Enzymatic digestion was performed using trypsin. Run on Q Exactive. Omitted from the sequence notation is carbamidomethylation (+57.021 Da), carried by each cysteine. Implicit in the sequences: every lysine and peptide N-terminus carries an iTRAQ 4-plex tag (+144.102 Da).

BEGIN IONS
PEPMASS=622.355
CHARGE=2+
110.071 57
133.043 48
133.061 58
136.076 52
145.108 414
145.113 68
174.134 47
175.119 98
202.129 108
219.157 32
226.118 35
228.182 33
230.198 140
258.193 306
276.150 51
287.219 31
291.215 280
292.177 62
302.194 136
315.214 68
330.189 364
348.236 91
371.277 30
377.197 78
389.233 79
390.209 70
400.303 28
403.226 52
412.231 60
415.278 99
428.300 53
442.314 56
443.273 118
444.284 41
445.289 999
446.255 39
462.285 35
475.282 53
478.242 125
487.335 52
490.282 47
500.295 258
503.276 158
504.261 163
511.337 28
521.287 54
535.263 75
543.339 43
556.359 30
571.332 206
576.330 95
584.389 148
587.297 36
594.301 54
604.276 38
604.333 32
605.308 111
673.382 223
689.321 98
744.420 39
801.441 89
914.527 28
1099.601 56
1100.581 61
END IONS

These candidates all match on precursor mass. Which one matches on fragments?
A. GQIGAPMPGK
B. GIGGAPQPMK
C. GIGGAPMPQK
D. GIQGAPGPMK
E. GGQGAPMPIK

A
Matched b and y fragment ions: 13 for A, 5 for B, 5 for C, 10 for D and 2 for E.

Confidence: 0.99
Fragment assignments: y1 (291.215), y2 (348.236), y3 (445.289), y4 (576.330), y5 (673.382), y6 (744.420), y7 (801.441), y8 (914.527), b1 (202.129), b2 (330.189), b3 (443.273), b4 (500.295), b5 (571.332), a1 (174.134), a2 (302.194), a3 (415.278), a5 (543.339), int(GAP) (226.118), intact tag (145.108)